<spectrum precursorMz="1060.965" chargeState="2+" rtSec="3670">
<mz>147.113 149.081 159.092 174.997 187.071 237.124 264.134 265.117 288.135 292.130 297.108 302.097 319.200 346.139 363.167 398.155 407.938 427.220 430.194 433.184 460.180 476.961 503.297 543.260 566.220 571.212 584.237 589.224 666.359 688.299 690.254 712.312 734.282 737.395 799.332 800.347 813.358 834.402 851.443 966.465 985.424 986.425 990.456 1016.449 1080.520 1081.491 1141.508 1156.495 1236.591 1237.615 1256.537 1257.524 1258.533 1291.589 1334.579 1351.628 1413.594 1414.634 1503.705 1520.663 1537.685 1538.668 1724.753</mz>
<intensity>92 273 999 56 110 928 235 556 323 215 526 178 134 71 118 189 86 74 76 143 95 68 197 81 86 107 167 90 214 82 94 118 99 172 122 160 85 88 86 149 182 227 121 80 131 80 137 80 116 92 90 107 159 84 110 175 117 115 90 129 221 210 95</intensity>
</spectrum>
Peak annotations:
297.108	y_2
398.155	y_3
584.237	y_4
503.297	b_4
666.359	b_5
737.395	b_6
851.443	b_7
966.465	b_8
1080.520	b_9
1236.591	b_11
1351.628	b_12
1537.685	b_14
566.220	y_4-H2O
834.402	b_7-NH3
1334.579	b_12-NH3
1520.663	b_14-NH3
985.424	b_17-H2O^2
302.097	int(DGE)
363.167	int(QYA)
159.092	immonium W
Best match: VFKQYANDNGVDGEWTYD
Probability correct: 99%
Mods: none
Formula: C95H129N23O33
Theoretical neutral mass: 2119.9123 Da
Explained intensity: 40%
Protein: Immunoglobulin G-binding protein G (spg, P06654)
Protein positions: 255-272
Species: Streptococcus sp.
Observed mass: 2119.915 Da
Peptide ends: one end was not made by the enzyme

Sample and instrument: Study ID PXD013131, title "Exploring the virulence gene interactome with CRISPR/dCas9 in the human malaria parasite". Species sampled: Plasmodium falciparum 3D7. Recorded for this sample: strain: 3D7. Proteolysis: trypsin. Spectra were acquired by HCD fragmentation; the instrument was Q Exactive HF-X.